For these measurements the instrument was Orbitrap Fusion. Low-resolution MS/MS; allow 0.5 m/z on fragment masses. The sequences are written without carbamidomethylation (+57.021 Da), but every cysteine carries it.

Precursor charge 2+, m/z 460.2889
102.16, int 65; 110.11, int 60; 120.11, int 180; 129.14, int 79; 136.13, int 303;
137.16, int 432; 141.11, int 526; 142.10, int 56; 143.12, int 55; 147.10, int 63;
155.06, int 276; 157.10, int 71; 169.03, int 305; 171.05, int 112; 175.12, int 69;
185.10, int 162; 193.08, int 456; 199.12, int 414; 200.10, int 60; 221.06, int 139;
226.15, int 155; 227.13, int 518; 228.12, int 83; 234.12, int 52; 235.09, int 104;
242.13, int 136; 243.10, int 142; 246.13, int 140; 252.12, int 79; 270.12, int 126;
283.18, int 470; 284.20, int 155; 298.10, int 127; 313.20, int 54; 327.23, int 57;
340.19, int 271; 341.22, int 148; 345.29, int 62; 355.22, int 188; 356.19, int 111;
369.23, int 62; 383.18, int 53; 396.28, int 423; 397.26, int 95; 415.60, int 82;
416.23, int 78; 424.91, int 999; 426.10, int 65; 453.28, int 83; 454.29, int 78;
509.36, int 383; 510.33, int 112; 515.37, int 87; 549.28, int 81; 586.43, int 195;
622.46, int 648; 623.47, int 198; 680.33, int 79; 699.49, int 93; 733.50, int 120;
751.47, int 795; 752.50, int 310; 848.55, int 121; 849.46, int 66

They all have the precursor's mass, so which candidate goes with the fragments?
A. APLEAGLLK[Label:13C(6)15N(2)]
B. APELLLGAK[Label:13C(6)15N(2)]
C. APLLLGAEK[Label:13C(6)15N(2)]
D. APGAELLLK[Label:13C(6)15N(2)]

B
Series b and y, matched ions: 6 for A, 12 for B, 7 for C and 8 for D.

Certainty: very strong
Interpreted peaks: 155.06 y1, 226.15 y2, 283.18 y3, 396.28 y4, 199.12 y4 2+, 509.36 y5, 622.46 y6, 751.47 y7, 848.55 y8, 424.91 y8 2+, 169.03 b2, 298.10 b3, 137.16 y1-H2O, 733.50 y7-H2O, 141.11 a2, 270.12 a3, 383.18 a4, 397.26 y4 isotope, 510.33 y5 isotope, 623.47 y6 isotope, 752.50 y7 isotope, 849.46 y8 isotope